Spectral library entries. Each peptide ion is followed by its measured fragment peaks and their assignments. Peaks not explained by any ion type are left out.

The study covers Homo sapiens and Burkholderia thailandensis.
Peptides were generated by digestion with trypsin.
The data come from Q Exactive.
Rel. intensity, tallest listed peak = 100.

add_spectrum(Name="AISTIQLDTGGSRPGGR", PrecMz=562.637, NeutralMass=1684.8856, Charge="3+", mass=[101.071, 157.134, 161.092, 171.076, 173.128, 175.119, 185.129, 189.087, 201.123, 242.150, 254.150, 272.160, 355.197, 372.199, 373.207, 386.214, 422.723, 430.230, 468.281, 480.236, 536.778, 591.802, 592.298, 600.808, 657.349, 699.376, 707.874, 726.364, 742.383, 742.885, 751.389, 751.890, 827.408, 844.437, 942.443, 1055.523], relInt=[2, 75, 2, 4, 2, 5, 31, 6, 2, 7, 3, 4, 11, 2, 3, 10, 43, 2, 2, 17, 30, 9, 18, 59, 28, 9, 22, 3, 5, 7, 98, 100, 2, 3, 3, 2], label=["immonium Q", "a2", "internal ST-28", "internal ST-18", "internal IS-28", "y1", "b2", "internal ST", "internal IS", "internal IQ", "b3-18", "b3", "b4-18", "y8^2", "b4", "y4", "y9^2", "internal STIQ", "b5-18", "y10^2", "y11^2", "y12-18^2", "y12-17^2", "y12^2", "y13^2", "b14^2", "y14^2", "y8-17", "y15-18^2", "y15-18^2+i", "y15^2", "y15^2+i", "y9-17", "y9", "y10-17", "y11-17"])
Certainty: 0.99

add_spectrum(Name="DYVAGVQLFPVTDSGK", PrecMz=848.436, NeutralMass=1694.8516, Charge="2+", mass=[120.081, 129.102, 136.076, 147.113, 171.113, 200.138, 204.134, 228.135, 251.103, 263.138, 279.098, 285.156, 291.166, 378.165, 389.219, 406.193, 413.203, 449.203, 478.229, 506.225, 507.239, 537.283, 577.301, 605.292, 685.347, 703.363, 846.438, 850.432, 963.517, 1073.559, 1074.552, 1091.573, 1190.633, 1247.660, 1318.693], relInt=[9, 5, 16, 4, 8, 4, 5, 12, 49, 5, 82, 8, 9, 39, 4, 10, 7, 7, 9, 20, 24, 7, 7, 10, 6, 100, 6, 60, 28, 6, 25, 32, 9, 26, 30], label=["immonium F", "y1-18", "immonium Y", "y1", "internal VA", "internal VQ-28", "y2", "internal VQ", "a2", "internal YV", "b2", "internal GVQ", "y3", "b3", "internal QLF", "y4", "internal PVTD", "b4", "a5", "b5", "y5", "y10-18^2", "a6", "b6", "y7-18", "y7", "b8", "y8", "y9", "y10-18", "y10-17", "y10", "y11", "y12", "y13"])
Certainty: 0.99

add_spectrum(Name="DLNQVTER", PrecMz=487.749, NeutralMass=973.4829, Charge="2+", mass=[101.071, 158.093, 175.119, 201.124, 229.118, 304.163, 405.210, 504.280, 615.317, 632.337, 729.355, 746.378], relInt=[13, 5, 27, 100, 45, 5, 30, 34, 5, 23, 17, 48], label=["immonium Q", "y1-17", "y1", "a2", "b2", "y2", "y3", "y4", "y5-17", "y5", "y6-17", "y6"])
Certainty: 0.99

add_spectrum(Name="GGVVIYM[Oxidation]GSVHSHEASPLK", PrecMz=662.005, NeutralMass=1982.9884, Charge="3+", mass=[110.072, 129.103, 130.086, 136.075, 147.113, 171.150, 185.165, 186.124, 199.144, 213.160, 214.119, 249.160, 285.192, 311.107, 313.187, 357.249, 398.278, 426.272, 444.281, 515.322, 615.814, 624.817, 644.359, 666.343, 698.337, 747.871, 748.372, 771.361, 779.872, 804.411, 836.412, 853.945, 868.446, 885.953, 886.448, 1005.513, 1104.580, 1248.626], relInt=[9, 15, 9, 14, 16, 8, 23, 17, 5, 9, 100, 5, 30, 4, 40, 18, 11, 6, 8, 5, 4, 16, 4, 12, 28, 28, 34, 7, 75, 20, 68, 8, 15, 18, 22, 17, 6, 10], label=["immonium H", "y1-18", "y1-17", "immonium Y", "y1", "internal VV-28", "internal VI-28", "a3", "internal VV", "internal VI", "b3", "y5-18^2", "a4", "internal YM[Oxidation]", "b4", "y3", "a5", "b5", "y4", "y5", "y12-18^2", "y12^2", "y6", "y13-64^2", "y13^2", "y14-64^2", "y14-64^2+i", "y14-17^2", "y14^2", "y15-64^2", "y15^2", "y16-64^2", "y8", "y16^2", "y16^2+i", "y9", "y10", "y12"])
Certainty: 0.99